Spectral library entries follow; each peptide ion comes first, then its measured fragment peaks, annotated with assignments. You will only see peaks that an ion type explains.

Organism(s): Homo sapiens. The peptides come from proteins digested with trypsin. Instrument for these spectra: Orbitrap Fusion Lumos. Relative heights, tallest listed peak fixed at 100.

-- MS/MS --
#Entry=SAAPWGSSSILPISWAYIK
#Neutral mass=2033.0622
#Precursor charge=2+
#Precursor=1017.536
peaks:
159.0909 = 19.2 immonium W
260.1975 = 12.6 y2
494.2955 = 19.5 y4
680.3759 = 13.8 y5
767.4058 = 28.9 y6
902.9803 = 18.9 y16²⁺
977.5440 = 100.0 y8
1090.6210 = 53.0 y9
1203.7035 = 13.2 y10
1290.7297 = 19.4 y11
1377.7908 = 21.9 y12
1521.8290 = 37.1 y14
Estimated probability: 99%

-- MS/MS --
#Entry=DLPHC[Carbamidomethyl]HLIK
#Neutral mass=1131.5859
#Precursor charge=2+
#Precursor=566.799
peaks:
110.0706 = 23.2 immonium H
129.1016 = 28.0 y1-H2O
130.0855 = 16.1 y1-NH3
147.1121 = 41.6 y1
201.1228 = 80.6 a2
229.1182 = 11.6 b2
235.1177 = 10.2 int. PH
260.1964 = 11.4 y2
373.2782 = 7.9 y3
404.2177 = 31.3 y6²⁺
437.2032 = 9.2 b7²⁺
452.7445 = 100.0 y7²⁺
463.2290 = 5.9 b4
510.3406 = 6.9 y4
532.2081 = 12.0 int. PHC[Carbamidomethyl]H
645.2917 = 22.8 int. PHC[Carbamidomethyl]HL
670.3693 = 20.3 y5
758.3751 = 23.4 int. PHC[Carbamidomethyl]HLI
760.3206 = 13.5 b6
807.4274 = 26.4 y6
873.4034 = 11.9 b7
904.4772 = 48.3 y7
986.4927 = 5.8 b8
Estimated probability: 99%